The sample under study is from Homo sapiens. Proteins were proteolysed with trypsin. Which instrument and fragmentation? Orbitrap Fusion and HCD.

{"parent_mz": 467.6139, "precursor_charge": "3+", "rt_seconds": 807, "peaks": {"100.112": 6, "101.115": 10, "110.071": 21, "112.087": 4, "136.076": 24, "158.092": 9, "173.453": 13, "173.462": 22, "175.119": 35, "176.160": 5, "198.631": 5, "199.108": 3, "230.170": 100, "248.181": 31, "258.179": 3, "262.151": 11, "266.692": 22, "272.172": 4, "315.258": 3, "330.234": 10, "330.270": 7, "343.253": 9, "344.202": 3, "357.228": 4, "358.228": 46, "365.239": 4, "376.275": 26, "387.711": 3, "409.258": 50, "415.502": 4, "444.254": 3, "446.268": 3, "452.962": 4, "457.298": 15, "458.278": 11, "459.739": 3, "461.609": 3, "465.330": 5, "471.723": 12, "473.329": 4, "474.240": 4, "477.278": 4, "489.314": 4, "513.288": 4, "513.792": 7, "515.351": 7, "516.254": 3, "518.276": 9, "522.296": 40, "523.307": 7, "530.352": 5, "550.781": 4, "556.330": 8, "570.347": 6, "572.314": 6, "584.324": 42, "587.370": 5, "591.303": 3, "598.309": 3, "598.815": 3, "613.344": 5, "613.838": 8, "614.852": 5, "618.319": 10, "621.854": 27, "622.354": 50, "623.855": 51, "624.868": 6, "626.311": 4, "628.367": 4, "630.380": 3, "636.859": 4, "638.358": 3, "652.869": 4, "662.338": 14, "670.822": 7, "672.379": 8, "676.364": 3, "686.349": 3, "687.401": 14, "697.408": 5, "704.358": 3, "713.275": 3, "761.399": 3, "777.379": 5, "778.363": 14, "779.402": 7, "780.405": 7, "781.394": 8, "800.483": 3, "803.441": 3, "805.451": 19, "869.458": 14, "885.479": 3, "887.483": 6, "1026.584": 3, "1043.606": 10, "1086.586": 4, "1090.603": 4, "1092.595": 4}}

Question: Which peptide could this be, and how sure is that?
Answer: [TMT6plex]-QPELGDRK[TMT6plex]
Match confidence: 0.99

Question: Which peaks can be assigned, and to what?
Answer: R-NH3 immonium at 112.087; cleaved tag at 230.170; y2-NH3²⁺ at 258.179; y2²⁺ at 266.692; a1 at 330.234; y4-NH3²⁺ at 344.202; b1 at 358.228; y1 at 376.275; y5²⁺ at 409.258; p-H2O³⁺ at 461.609; y7-NH3²⁺ at 513.792; y2-NH3 at 515.351; a3 at 556.330; b3 at 584.324; y3-NH3 at 630.380; y4-NH3 at 687.401; b4 at 697.408; y5-NH3 at 800.483; b6 at 869.458; y7-NH3 at 1026.584; y7 at 1043.606

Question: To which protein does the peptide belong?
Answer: Centrosome-associated protein ALMS1 (ALMS1, Q8TCU4), residues 3614 to 3621.

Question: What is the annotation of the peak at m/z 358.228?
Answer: It is b1 at m/z 358.228: the first residue (Q), charge 1+.

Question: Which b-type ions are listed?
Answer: b1, b3, b4 and b6.

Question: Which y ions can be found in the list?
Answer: y1, y2, y5 and y7.